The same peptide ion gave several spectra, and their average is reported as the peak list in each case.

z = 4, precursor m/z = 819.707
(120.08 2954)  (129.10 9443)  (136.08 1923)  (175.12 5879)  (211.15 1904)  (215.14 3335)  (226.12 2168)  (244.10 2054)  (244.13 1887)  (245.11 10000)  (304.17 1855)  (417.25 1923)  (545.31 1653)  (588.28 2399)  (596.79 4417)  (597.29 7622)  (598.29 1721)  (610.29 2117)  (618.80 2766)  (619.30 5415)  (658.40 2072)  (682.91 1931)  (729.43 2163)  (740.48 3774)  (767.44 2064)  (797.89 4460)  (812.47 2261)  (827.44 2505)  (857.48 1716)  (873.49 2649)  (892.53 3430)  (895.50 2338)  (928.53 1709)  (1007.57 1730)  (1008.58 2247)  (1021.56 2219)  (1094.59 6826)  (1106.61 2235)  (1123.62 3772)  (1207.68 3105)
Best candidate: VLQEQRLEAIAQIKEAQSAVAAAQALLEQR
Confidence: 60%
Next best: -
Marked peaks: 175.12 -> y1, 545.31 -> y4, 658.40 -> y5, 729.43 -> y6, 873.49 -> b25³⁺, 928.53 -> y8

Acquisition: The analysed material came from Escherichia coli. MS2 fragmentation method: HCD.